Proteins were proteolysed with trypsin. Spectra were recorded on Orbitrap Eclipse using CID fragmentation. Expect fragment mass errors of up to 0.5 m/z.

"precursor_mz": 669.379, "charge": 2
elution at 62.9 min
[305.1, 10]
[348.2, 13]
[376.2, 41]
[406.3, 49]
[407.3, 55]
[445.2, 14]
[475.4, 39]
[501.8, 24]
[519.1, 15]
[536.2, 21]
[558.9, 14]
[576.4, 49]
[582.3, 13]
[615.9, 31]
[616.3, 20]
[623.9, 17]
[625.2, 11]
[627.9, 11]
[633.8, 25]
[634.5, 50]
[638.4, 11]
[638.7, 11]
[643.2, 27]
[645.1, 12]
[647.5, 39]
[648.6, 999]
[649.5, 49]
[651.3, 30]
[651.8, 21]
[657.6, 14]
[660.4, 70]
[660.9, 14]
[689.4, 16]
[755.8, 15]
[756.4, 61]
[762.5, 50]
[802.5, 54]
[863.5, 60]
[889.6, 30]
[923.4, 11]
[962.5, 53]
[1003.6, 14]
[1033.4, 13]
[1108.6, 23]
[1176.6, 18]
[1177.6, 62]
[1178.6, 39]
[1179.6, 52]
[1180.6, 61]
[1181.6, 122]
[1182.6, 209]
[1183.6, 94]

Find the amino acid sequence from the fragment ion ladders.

The precursor m/z of 669.379 at charge 2+ translates to a neutral mass of 1336.743 Da.

Reading the y ions from the C-terminus, with water plus a proton (19.018) as the start:
y? 536.2: +517.2 = a gap of unknown composition
y? 762.5: +226.3 = a gap consistent with E + P, or L/I + L/I
y? 863.5: +101.0 = T
y? 962.5: +99.0 = V
MH+ minus the last y ion: 375.3 = A with the terminal +304.21

Reading the b ions from the N-terminus, with a proton (1.007) as the start:
b1 376.2: +375.2 = A with the terminal +304.21
b2 475.4: +99.2 = V
b3 576.4: +101.0 = T
b5 802.5: +226.1 = a gap consistent with E + P, or L/I + L/I
b6 889.6: +87.1 = S
Delta (MH+ - H2O - last b): 430.1 = a gap of unknown composition

What the steps support is [+304.2071]-AVT<226.1>S<430.1>; they leave the rest open.

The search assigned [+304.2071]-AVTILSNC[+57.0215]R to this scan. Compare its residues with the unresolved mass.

- IL: calculated 226.168, observed 226.1
- NC[+57.0215]R: calculated 430.175, observed 430.1
The peptide's calculated mass is 1336.746 Da.

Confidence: 99%
Peak annotations: 660.4 precursor-18^2+, 863.5 y7, 802.5 b5, 962.5 y8, 762.5 y6, 576.4 b3, 376.2 b1, 475.4 b2, 889.6 b6, 536.2 y4